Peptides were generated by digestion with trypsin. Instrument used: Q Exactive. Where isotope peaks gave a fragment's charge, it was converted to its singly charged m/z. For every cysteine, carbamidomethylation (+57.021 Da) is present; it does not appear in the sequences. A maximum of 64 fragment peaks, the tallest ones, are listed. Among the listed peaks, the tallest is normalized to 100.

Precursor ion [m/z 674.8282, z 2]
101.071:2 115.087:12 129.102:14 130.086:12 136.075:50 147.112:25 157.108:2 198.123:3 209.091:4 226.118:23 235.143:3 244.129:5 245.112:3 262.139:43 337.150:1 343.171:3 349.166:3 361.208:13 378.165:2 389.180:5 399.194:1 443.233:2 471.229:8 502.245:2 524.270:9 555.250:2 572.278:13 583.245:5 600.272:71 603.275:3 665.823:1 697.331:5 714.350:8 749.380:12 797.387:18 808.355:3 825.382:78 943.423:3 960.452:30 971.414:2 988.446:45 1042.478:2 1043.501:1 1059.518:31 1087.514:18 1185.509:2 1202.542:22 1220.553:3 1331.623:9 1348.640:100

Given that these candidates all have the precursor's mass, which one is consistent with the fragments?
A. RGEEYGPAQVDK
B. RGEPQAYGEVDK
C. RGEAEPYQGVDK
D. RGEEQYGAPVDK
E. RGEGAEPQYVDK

E, that is, RGEGAEPQYVDK. The number of matched b and y ions is 7 for A, 7 for B, 7 for C, 9 for D and 14 for E.

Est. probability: 99%
Assignments:
  101.071 imm. Q
  129.102 y1-H2O
  130.086 y1-NH3
  136.075 imm. Y
  147.112 y1
  198.123 internal-PQ-CO
  226.118 internal-PQ
  244.129 y2-H2O
  245.112 y2-NH3
  262.139 y2
  343.171 b3
  349.166 b7²⁺
  361.208 y3
  378.165 internal-YVD
  389.180 internal-PQY
  443.233 a5
  471.229 b5
  524.270 y4
  572.278 a6
  583.245 b6-NH3
  600.272 b6
  603.275 internal-PQYVD
  665.823 p-H2O²⁺
  697.331 b7
  749.380 y6
  797.387 a8
  808.355 b8-NH3
  825.382 b8
  960.452 a9
  971.414 b9-NH3
  988.446 b9
  1059.518 a10
  1087.514 b10
  1185.509 b11-NH3
  1202.542 b11
  1348.640 p